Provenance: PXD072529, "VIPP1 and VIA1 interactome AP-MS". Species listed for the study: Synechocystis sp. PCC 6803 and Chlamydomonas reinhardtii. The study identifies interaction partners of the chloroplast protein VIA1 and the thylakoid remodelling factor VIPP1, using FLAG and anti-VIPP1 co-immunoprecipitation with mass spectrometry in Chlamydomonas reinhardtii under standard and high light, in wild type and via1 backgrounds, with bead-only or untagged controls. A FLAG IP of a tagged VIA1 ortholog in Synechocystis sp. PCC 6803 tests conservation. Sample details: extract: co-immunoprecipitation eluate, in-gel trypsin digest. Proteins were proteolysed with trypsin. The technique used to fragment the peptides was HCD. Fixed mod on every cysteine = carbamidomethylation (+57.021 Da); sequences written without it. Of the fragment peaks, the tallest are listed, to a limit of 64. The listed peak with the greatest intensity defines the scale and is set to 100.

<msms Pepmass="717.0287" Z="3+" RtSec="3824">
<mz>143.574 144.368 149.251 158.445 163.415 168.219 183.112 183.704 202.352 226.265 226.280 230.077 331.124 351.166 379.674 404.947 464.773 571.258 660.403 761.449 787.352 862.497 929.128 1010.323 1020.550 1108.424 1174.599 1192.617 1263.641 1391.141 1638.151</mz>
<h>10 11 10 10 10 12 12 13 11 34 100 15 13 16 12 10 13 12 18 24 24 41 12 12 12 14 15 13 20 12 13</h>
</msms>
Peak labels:
660.403: y6
761.449: y7 +T
862.497: y8 +T
1020.550: y10 +GT
1192.617: y12 +GD
1263.641: y13 +A
787.352: b8
1174.599: y12-H2O
230.077: internal-GDG
331.124: internal-TND
Shortlist:
- QVASATNDVAGDGTTTATVLTR (0.90)
Mods: none
Precursor error: -0.7 ppm
Intensity explained: 35%
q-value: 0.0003
From protein: Mitochondrial chaperonin 60 (cpn60C, I2FKQ9)
Neutral mass: 2148.064 Da
Residues the ladder does not order: Q1-D8, G11-D12, G13-T14, A17-R22